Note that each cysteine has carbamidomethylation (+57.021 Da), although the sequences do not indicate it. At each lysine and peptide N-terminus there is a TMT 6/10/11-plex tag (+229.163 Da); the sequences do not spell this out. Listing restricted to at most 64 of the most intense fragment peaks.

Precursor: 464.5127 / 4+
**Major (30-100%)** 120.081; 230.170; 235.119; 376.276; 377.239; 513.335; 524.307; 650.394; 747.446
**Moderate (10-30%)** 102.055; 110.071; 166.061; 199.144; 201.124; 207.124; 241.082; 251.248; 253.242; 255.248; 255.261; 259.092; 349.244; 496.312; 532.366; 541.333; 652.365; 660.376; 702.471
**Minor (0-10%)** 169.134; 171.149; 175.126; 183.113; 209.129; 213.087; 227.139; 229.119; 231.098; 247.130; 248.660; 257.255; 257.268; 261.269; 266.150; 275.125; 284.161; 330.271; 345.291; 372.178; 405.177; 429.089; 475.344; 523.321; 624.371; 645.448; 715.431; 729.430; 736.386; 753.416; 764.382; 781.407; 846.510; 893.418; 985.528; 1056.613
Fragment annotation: {"376.276": "y1", "513.335": "y2", "650.394": "y3", "747.446": "y4", "846.510": "y5", "377.239": "b1", "524.307": "b2", "652.365": "b3", "781.407": "b4", "248.660": "y2-NH3 2+", "1056.613": "y7-H2O", "764.382": "b4-NH3", "893.418": "b5-NH3", "349.244": "a1", "496.312": "a2", "624.371": "a3", "753.416": "a4", "171.149": "internal VV-CO", "199.144": "internal VV", "201.124": "internal EV-CO", "207.124": "internal PH-CO", "229.119": "internal EV", "231.098": "internal EE-CO", "235.119": "internal PH", "241.082": "internal EE-H2O", "247.130": "internal HH-CO", "259.092": "internal EE", "275.125": "internal HH", "372.178": "internal PHH", "405.177": "internal FQE", "102.055": "imm(E)", "110.071": "imm(H)", "120.081": "imm(F)", "230.170": "intact tag"}
Best hit: FFQEEVVPHHK (prob. 99%)
Modified residues: only the fixed ones
Chemical formula: C82[13C]8H133N19[15N]2O21
Precursor error: +1.2 ppm
Bonds covered: 9 of 10
Order not shown by the fragments: E5-V6

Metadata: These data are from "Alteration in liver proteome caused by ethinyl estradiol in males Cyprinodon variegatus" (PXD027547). The analysed material came from Cyprinodon variegatus. Experimental condition: run type: fraction series; material: liver; sex: male; TMT mix: 5 ethinyl estradiol 100 ng/L pools and 5 solvent control (DMSO) pools; time: 7 days exposure. Cleavage enzyme: trypsin. The instrument used was LTQ Orbitrap Elite.